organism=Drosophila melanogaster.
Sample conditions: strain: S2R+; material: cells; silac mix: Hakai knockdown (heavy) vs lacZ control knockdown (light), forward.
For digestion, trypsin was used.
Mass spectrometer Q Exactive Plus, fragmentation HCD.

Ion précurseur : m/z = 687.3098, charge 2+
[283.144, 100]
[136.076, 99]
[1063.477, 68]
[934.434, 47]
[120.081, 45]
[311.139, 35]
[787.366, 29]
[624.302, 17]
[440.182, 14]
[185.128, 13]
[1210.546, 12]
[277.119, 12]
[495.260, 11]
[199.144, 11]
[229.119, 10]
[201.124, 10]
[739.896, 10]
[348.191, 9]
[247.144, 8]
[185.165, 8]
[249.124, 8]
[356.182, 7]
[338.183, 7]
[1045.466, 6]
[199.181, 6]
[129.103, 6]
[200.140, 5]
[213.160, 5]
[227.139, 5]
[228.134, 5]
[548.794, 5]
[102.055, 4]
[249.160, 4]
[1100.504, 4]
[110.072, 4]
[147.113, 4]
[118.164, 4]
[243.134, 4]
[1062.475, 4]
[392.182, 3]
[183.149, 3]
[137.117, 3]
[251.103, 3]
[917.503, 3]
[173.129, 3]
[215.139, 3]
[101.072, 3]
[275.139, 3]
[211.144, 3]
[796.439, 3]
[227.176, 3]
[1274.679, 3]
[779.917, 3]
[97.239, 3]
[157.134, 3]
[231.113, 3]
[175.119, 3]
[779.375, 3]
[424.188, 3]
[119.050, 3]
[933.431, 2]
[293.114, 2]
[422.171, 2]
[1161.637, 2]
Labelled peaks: y1 +R[+10.0083] 185.13; y2 +Y 348.19; y3 +F 495.26; y4 +E 624.30; y5 +Y 787.37; y6 +F 934.43; y7 +E 1063.48; y8 +F 1210.55; b2 +YF 311.14; b3 +E 440.18; y7-H2O 1045.47; b3-H2O 422.17; a2 283.14; internal-FE-CO 249.12; internal-FE 277.12; internal-YE 293.11; internal-FEF 424.19; imm(E) 102.06; imm(F) 120.08; imm(Y) 136.08
Peptide matches:
  YFEFYEFYR[+10.0083] [confident]
Matched intensity: 73% | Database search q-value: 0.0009 | Order taken from the database: none